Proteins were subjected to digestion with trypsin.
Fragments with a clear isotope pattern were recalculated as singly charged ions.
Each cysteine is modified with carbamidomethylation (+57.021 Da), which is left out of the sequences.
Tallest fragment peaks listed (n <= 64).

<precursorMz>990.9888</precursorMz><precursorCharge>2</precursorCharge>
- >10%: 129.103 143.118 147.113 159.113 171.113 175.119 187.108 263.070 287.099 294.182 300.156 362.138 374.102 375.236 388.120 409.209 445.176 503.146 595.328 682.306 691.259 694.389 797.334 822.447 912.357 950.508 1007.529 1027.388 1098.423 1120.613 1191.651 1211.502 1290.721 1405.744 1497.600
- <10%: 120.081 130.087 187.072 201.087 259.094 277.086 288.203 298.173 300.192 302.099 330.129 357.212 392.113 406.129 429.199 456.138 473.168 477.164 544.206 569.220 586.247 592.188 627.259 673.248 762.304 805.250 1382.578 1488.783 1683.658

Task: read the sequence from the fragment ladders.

The precursor appears at m/z 990.9888 with charge 2+; its neutral mass is 1979.963 Da.

The y series goes from the C-terminus, and its starting value is water plus a proton (19.018):
y1 175.119: +156.101 = R
y2 288.203: +113.084 = L/I
y3 375.236: +87.033 = S
y 694.389: +319.153 = a gap that fits R + Y (order open)
y 822.447: +128.058 = Q
y 950.508: +128.061 = Q
y 1007.529: +57.021 = G
y 1120.613: +113.084 = L/I
y 1191.651: +71.038 = A
y 1290.721: +99.070 = V
y 1405.744: +115.023 = D
Subtracting the last y ion from MH+: 575.23 = an unresolved gap

For the b series, read from the N-terminus and start from a proton (1.007):
b2 171.113: +170.106 = a gap that fits A + V, or G + L/I (order open)
b3 300.156: +129.043 = E
b4 429.199: +129.043 = E
b6 691.259: +262.060 = a gap that fits D + M(+15.99) (order open)

The complement of y 1405.744 lies 147.03 from b 429.199: M(+15.99)

Combined: <170.106>EEM(ox)DVALGQQ<319.153>SLR. These steps give only the mass of each gap. Any L could be I.

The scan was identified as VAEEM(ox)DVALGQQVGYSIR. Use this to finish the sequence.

170.106 = VA (calculated 170.106)
319.153 = VGY (calculated 319.153)
Calculated mass 1979.962 Da; observed 1979.963 Da.

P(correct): 99%
Assigned peaks: a2 (143.118); b2 (171.113); y1 (175.119); int. AE (201.087); int. EE (259.094); int. M(ox)D (263.070); int. EM(ox) (277.086); y2 (288.203); b3 (300.156); int. AEE (330.129); int. M(ox)DV (362.138); int. EM(ox)D-H2O (374.102); y3 (375.236); int. EEM(ox)-H2O (388.120); int. EM(ox)D (392.113); int. EEM(ox) (406.129); b4 (429.199); int. AEEM(ox) (477.164); b6-CH4SO (627.259); b6-H2O (673.248); b6 (691.259); y6 (694.389); y7 (822.447); y8 (950.508); y9 (1007.529); y10 (1120.613); y11 (1191.651); y12 (1290.721); y13 (1405.744); y14-CH4SO (1488.783)